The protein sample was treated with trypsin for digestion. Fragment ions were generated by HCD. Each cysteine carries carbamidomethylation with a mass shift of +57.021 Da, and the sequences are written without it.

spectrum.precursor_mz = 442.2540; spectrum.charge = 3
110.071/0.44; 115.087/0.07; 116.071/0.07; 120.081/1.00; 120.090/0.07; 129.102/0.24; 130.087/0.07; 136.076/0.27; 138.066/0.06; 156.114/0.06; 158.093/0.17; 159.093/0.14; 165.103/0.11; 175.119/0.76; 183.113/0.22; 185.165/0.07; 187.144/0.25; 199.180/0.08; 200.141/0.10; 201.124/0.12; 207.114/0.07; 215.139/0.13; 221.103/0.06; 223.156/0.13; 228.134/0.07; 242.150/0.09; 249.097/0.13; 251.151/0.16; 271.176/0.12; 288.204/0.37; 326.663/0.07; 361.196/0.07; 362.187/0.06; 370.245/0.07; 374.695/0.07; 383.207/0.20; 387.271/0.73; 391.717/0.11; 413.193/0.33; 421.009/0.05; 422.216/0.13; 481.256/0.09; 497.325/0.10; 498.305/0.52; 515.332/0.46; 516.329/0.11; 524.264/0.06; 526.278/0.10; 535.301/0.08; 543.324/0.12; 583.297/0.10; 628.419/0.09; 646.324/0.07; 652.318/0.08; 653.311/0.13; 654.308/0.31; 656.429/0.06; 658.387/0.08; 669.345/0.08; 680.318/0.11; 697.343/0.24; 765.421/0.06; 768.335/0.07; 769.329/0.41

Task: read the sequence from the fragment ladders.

Precursor (3+) at m/z 442.2540: neutral mass 1323.740 Da.

y series, read from the C-terminus, starting from water plus a proton (19.018):
y1 175.119: +156.101 = R
y2 288.204: +113.085 = L/I
y3 387.271: +99.067 = V
y4 515.332: +128.061 = Q
y5 628.419: +113.087 = L/I
Step from the final y ion to the whole peptide (MH+): 696.33 = a gap of unknown composition

b ladder from the N-terminus, baseline proton = 1.007:
b ion 413.193: +412.186 = a gap of unknown composition
b ion 526.278: +113.085 = L/I
b ion 583.297: +57.019 = G
b ion 697.343: +114.046 = N

These steps get as far as [412.186]LGNLQVLR, leaving the gaps open. L stands for leucine or isoleucine, which have the same mass.

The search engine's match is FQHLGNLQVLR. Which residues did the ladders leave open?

412.186 = FQH (calculated 412.186)
The peptide's calculated mass is 1323.741 Da.

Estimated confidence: high, 99%
Peak annotations:
* 110.071 = imm(H)
* 120.081 = imm(F)
* 158.093 = y1-17
* 175.119 = y1
* 200.141 = int NL-28
* 223.156 = int HL-28
* 228.134 = int NL
* 242.150 = int LQ
* 251.151 = int HL
* 271.176 = y2-17
* 288.204 = y2
* 370.245 = y3-17
* 387.271 = y3
* 413.193 = b3
* 422.216 = int HLGN
* 498.305 = y4-17
* 515.332 = y4
* 526.278 = b4
* 583.297 = b5
* 628.419 = y5
* 669.345 = a6
* 680.318 = b6-17
* 697.343 = b6